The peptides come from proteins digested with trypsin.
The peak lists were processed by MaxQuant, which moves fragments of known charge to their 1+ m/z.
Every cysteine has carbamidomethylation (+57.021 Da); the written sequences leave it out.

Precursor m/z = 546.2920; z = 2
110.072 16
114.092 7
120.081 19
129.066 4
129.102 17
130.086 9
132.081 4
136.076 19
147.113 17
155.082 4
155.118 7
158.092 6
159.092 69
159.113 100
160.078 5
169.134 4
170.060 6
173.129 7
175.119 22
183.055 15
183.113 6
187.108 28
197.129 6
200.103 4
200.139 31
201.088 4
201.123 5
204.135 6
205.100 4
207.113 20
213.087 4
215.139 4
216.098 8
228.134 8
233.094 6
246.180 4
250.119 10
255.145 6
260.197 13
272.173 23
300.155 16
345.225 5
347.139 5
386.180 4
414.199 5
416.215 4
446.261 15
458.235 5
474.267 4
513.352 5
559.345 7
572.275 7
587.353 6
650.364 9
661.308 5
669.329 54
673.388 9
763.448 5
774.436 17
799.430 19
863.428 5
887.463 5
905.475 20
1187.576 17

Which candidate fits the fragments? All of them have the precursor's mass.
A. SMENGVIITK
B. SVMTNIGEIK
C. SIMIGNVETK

B
b and y ions matched: 1 for A, 8 for B and 2 for C.

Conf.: 99%
Fragment annotation: [(129.102, "y_1-H2O"), (130.086, "y_1-NH3"), (147.113, "y_1"), (159.113, "a_2"), (187.108, "b_2"), (260.197, "y_2"), (300.155, "int. IGE"), (347.139, "int. MTN"), (414.199, "int. NIGE"), (446.261, "y_4"), (559.345, "y_5"), (673.388, "y_6"), (774.436, "y_7"), (887.463, "y_8-H2O"), (905.475, "y_8")]